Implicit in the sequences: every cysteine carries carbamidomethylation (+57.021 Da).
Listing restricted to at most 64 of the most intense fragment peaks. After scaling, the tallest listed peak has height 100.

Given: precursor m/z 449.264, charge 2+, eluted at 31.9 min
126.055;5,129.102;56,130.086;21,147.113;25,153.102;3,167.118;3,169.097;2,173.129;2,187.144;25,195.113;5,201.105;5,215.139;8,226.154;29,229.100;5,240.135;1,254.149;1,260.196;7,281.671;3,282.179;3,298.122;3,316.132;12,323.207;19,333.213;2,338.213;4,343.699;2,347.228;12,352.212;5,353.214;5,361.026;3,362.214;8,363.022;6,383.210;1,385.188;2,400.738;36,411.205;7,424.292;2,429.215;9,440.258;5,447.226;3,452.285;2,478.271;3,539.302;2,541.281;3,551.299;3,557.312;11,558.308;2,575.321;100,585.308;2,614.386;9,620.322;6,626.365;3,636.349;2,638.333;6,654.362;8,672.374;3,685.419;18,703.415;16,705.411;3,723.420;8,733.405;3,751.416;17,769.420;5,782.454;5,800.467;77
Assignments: y1+ 147.11 | y2+ 260.20 | y3+ 347.23 | y4+ 478.27 | y5+ 575.32 | y6+ 703.42 | y6++ 352.21 | y7+ 800.47 | y7++ 400.74 | b2+ 195.11 | b3+ 323.21 | b5+ 551.30 | b6+ 638.33 | b7+ 751.42 | y1-H2O+ 129.10 | y1-NH3+ 130.09 | y5-H2O+ 557.31 | y6-NH3++ 343.70 | y7-H2O+ 782.45 | b6-H2O+ 620.32 | b7-H2O+ 733.41 | a2+ 167.12 | a7+ 723.42 | p-H2O++ 440.26 | PM-CO internal 201.11 | PK internal 226.15 | PM internal 229.10 | PMS-H2O internal 298.12 | PMS internal 316.13 | PMSL internal 429.22 | PKPMS internal 541.28 | PKPMSL internal 654.36
Proposed peptide: PPKPMSLK (confident, 99%)
Modified residues: none
Formula: C41H72N10O10S
Calculated mass: 896.5154 Da
Backbone bonds with an ion: 7 of 7

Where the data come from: The sample analysed here came from Homo sapiens. The data were collected using HCD fragmentation.